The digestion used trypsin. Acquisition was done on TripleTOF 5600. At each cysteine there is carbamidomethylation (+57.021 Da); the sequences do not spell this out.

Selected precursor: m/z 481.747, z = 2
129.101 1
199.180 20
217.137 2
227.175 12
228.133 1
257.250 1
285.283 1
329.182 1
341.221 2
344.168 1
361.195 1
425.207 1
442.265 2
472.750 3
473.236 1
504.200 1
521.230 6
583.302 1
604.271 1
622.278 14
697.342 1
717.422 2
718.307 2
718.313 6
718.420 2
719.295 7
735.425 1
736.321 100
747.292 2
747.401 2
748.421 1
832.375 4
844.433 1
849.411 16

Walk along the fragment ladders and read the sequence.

Converting the precursor at m/z 481.747 (2+) to neutral mass gives 961.479 Da.

y ladder as read from the C-terminus, with water plus a proton (19.018) as the base:
y2 361.195: +342.177 = a gap that fits R + W (order open)
y3 521.230: +160.035 = C(+57.02)
y4 622.278: +101.048 = T
y5 736.321: +114.043 = N
y6 849.411: +113.090 = L/I
Subtract the last y ion from the whole peptide (MH+): 113.08 = L/I

b series (read from the N-terminus; start 1.007, a proton):
b2 227.175: +226.168 = a mass that would fit L/I + L/I
b3 341.221: +114.046 = N
b4 442.265: +101.044 = T
Remainder from the last b ion to MH+ minus water: 502.21 = a stretch that the mass alone does not identify

What the steps support is LLNTC(342.177 Da); they leave the rest open. Leu and Ile weigh the same, so both are written L.

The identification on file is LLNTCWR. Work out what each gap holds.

342.177: WR, 342.180 by calculation
The whole peptide comes to 961.480 Da, against 961.479 measured.

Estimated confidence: 0.99
Interpreted peaks:
| m/z | ion |
|---|---|
| 361.195 | y2 |
| 521.230 | y3 |
| 622.278 | y4 |
| 736.321 | y5 |
| 849.411 | y6 |
| 425.207 | y6^2 |
| 227.175 | b2 |
| 341.221 | b3 |
| 442.265 | b4 |
| 344.168 | y2-NH3 |
| 504.200 | y3-NH3 |
| 604.271 | y4-H2O |
| 718.307 | y5-H2O |
| 719.295 | y5-NH3 |
| 832.375 | y6-NH3 |
| 199.180 | a2 |
| 472.750 | precursor-H2O^2 |
| 473.236 | precursor-NH3^2 |
| 228.133 | internal LN |
| 329.182 | internal LNT |